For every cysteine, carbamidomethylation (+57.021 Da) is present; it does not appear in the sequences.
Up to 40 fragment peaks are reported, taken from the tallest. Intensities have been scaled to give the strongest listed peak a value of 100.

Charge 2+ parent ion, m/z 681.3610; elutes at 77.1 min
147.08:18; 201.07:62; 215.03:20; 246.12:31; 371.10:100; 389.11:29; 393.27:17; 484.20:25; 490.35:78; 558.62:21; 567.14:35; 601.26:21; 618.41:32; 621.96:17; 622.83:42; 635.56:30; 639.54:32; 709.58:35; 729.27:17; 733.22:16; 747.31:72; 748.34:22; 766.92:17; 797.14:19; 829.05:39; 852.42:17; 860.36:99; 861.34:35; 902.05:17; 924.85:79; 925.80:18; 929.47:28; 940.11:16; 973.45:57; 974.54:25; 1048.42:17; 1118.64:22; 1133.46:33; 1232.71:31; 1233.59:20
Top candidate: EVCLLEQPFVK
Chance of being right: 99%
Alternatives: nothing close
Modified residues: only the fixed ones
Calculated monoisotopic mass: 1360.7061 Da
Precursor error: +1.0 ppm
Share of listed intensity explained: 63%
Protein match: Elongation factor Ts (tsf, D6GRY0)
Position in protein: 252-262
Measured neutral mass: 1360.707 Da
Residues the ladder does not order: none
Fragment matches:
147.08:18 "y1"; 201.07:62 "a2"; 215.03:20 "?"; 246.12:31 "y2"; 371.10:100 "b3-18"; 389.11:29 "b3"; 393.27:17 "y3"; 484.20:25 "b4-18"; 490.35:78 "y4"; 558.62:21 "?"; 567.14:35 "y9^2"; 601.26:21 "y5-17"; 618.41:32 "y5"; 621.96:17 "?"; 622.83:42 "?"; 635.56:30 "?"; 639.54:32 "?"; 709.58:35 "?"; 729.27:17 "y6-18"; 733.22:16 "?"; 747.31:72 "y6"; 748.34:22 "y6 M+1"; 766.92:17 "?"; 797.14:19 "?"; 829.05:39 "?"; 852.42:17 "?"; 860.36:99 "y7"; 861.34:35 "y7 M+1"; 902.05:17 "?"; 924.85:79 "?"; 925.80:18 "?"; 929.47:28 "?"; 940.11:16 "?"; 973.45:57 "y8"; 974.54:25 "y8 M+1"; 1048.42:17 "?"; 1118.64:22 "?"; 1133.46:33 "y9"; 1232.71:31 "y10"; 1233.59:20 "y10 M+1"

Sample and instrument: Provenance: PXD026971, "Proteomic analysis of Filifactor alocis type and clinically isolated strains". Sampled organism(s): Filifactor alocis. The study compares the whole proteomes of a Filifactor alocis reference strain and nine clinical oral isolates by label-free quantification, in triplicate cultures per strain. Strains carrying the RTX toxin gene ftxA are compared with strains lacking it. Experimental condition: material: cells; medium: fastidious anaerobe agar; time: 3 days; extract: tryptic digest (PreOmics iST). Protein cleavage by trypsin. Fragmentation was carried out by HCD, with Orbitrap Fusion as the instrument. Low-resolution MS/MS; allow 0.5 m/z on fragment masses.